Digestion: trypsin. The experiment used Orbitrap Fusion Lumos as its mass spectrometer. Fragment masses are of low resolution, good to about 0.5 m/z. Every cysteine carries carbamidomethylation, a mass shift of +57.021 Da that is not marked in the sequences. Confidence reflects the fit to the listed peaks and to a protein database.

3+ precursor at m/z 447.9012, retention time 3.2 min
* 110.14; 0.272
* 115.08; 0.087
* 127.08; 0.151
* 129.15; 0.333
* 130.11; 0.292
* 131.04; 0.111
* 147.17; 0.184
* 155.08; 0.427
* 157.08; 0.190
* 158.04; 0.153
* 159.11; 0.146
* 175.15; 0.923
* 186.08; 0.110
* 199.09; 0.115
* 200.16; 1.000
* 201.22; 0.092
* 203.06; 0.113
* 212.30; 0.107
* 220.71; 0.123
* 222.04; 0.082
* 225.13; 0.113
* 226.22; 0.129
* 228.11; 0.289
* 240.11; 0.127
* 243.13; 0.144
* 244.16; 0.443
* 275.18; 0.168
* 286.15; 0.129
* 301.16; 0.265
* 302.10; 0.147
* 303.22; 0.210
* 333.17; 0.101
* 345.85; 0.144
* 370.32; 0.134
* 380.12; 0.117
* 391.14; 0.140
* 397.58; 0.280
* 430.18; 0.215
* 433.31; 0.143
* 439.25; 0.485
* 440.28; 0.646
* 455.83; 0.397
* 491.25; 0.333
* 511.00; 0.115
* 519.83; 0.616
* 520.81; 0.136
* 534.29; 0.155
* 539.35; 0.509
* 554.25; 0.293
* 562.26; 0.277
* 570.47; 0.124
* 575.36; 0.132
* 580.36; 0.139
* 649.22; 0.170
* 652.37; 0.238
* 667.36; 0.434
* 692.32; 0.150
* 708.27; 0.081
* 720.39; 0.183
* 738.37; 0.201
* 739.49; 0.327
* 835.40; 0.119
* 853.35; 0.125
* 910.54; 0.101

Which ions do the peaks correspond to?
175.15 y1 +R, 303.22 y2 +K, 440.28 y3 +H, 220.71 y3²⁺, 539.35 y4 +V, 652.37 y5 +L, 739.49 y6 +S, 370.32 y6²⁺, 910.54 y8 +GN, 455.83 y8²⁺, 491.25 y9²⁺ +A, 519.83 y10²⁺ +G, 570.47 y11²⁺ +T, 203.06 b2 +DS, 345.85 b8²⁺, 157.08 y1-H2O, 333.17 a4, 286.15 b3-H2O or y2-NH3, 110.14 Imm-H

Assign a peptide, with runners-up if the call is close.
1. DSTGAGNSLVHKR - 99%

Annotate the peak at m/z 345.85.
Ion b8²⁺ is the peak at m/z 345.85: the first 8 residues (DSTGAGNS), charge 2+.